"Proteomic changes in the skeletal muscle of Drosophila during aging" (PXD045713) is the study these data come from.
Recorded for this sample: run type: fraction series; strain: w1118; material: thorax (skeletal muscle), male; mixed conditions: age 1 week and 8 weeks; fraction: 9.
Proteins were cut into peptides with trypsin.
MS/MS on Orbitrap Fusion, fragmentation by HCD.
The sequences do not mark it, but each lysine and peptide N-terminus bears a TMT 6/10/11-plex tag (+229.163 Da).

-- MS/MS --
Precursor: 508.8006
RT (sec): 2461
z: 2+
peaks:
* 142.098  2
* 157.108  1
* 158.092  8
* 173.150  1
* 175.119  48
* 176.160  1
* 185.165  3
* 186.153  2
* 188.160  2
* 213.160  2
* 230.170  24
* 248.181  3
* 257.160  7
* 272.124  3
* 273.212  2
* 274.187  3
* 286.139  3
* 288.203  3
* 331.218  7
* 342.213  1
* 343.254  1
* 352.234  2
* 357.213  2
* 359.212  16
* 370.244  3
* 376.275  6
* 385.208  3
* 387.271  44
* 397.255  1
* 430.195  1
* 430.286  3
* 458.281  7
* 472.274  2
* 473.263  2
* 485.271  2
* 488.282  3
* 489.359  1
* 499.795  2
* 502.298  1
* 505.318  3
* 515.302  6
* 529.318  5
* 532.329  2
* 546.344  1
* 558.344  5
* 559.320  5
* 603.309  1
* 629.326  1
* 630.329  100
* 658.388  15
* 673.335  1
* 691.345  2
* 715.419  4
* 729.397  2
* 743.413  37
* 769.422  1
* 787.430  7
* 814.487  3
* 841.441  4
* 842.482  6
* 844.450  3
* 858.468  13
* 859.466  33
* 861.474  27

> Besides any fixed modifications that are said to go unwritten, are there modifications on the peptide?
No reportable modification.

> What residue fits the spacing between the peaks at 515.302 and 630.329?
The spacing of 115.027 matches aspartate (D), whose residue mass is 115.027.

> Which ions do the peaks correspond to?
157.108 -> y1-H2O, 158.092 -> y1-NH3, 175.119 -> y1, 185.165 -> LV-CO internal, 213.160 -> LV internal, 230.170 -> cleaved tag, 257.160 -> y2-NH3, 272.124 -> VGD internal, 274.187 -> y2, 286.139 -> GDL internal, 331.218 -> a1, 359.212 -> b1, 370.244 -> y3-NH3, 385.208 -> VGDL internal, 387.271 -> y3, 430.286 -> a2, 458.281 -> b2, 485.271 -> y4-NH3, 499.795 -> parent-H2O^2+, 502.298 -> y4, 515.302 -> b3, 559.320 -> y5, 630.329 -> b4, 658.388 -> y6, 715.419 -> a5, 743.413 -> b5, 814.487 -> a6, 842.482 -> b6

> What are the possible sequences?
1. EVGDLVR (0.99)